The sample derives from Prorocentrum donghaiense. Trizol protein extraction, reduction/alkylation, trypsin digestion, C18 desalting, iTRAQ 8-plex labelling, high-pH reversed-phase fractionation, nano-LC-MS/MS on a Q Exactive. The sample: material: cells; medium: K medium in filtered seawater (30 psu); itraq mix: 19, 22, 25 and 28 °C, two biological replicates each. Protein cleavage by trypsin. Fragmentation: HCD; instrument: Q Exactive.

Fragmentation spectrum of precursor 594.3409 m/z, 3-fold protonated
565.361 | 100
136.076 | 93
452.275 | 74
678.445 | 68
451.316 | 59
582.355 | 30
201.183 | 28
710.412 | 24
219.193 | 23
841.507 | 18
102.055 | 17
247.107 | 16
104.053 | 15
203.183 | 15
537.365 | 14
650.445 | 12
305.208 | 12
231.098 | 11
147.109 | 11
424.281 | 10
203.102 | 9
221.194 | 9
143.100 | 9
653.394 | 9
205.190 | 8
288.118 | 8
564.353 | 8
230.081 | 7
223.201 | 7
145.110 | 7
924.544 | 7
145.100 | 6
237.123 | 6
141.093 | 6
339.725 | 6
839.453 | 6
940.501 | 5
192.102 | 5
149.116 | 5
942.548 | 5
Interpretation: (+304.21)-FLIYTEGAMK(+304.21)
Certainty: 0.99
Modifications: an iTRAQ 8-plex tag on the N-terminus and an iTRAQ 8-plex tag on K10; Formula: C69[13C]14H133N17[15N]2O21S; Calculated mass: 1780.0055 Da; Precursor error: -2.6 ppm; Bonds covered: 9 of 9; Observed mass: 1780.001 Da; Order not shown by the fragments: none
Marked peaks: 102.055 E immonium, 104.053 M immonium, 136.076 Y immonium, 203.102 int TE-CO, 231.098 int TE, 288.118 int TEG, 424.281 a1, 451.316 y1, 452.275 b1, 537.365 a2, 565.361 b2, 582.355 y2, 650.445 a3, 653.394 y3, 678.445 b3, 710.412 y4, 839.453 y5, 841.507 b4, 924.544 b5-H2O, 940.501 y6, 942.548 b5